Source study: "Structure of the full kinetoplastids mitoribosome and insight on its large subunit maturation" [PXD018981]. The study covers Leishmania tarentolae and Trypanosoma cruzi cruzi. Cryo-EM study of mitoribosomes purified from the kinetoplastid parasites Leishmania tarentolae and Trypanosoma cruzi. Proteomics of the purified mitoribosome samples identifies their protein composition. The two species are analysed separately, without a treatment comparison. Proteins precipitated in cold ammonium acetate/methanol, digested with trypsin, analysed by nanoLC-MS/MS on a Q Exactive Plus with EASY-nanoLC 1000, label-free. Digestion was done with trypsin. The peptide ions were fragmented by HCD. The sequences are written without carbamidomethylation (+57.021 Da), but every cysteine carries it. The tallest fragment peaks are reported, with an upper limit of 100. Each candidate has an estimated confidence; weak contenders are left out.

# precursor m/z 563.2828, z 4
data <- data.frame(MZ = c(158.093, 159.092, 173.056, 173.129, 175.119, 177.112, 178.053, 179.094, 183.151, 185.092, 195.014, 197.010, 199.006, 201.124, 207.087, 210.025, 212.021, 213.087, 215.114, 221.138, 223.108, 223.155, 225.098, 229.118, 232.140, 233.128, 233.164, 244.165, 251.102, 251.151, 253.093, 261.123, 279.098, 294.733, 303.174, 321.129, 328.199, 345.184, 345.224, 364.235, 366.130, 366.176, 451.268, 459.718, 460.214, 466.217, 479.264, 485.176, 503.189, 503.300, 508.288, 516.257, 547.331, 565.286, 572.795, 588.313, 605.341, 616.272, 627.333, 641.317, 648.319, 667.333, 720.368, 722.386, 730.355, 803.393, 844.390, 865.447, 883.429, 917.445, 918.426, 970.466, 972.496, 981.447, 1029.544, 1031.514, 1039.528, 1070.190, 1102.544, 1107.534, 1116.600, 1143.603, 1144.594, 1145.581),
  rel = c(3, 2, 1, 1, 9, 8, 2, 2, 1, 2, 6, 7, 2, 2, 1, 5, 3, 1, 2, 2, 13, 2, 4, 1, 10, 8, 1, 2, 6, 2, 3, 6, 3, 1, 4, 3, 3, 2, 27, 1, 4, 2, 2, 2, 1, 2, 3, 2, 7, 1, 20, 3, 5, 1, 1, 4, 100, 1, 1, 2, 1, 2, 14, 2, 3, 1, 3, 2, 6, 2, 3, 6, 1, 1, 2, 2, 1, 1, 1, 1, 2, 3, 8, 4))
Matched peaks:
mz,ion
175.119,y1
232.140,y2
345.224,y3
508.288,y4
605.341,y5
303.174,y5^2+
720.368,y6
883.429,y7
970.466,y8
1143.603,b10
158.093,y1-NH3
215.114,y2-NH3
328.199,y3-NH3
588.313,y5-NH3
1031.514,y17-NH3^2+
648.319,b6-NH3
173.129,int VT-CO
185.092,int DP-CO
201.124,int VT
207.087,int HS-H2O
213.087,int DP
223.108,int SY-CO
223.155,int IH-CO
225.098,int HS
229.118,int DL
233.128,int PY-CO
251.102,int SY
251.151,int IH
253.093,int HD
261.123,int PY
279.098,int YD
364.235,int LIH
366.130,int SYD
366.176,int HDL
451.268,int LIHS
479.264,int HDLI
503.189,int HSYD
Proposed peptide: NGHRVTHDLIHSYDPYIGR
P(correct): 99%
PTMs: none | Molecular formula: C99H148N32O29 | Taxon: Leishmania tarentolae | Order not fixed by the main ion series: N1-I10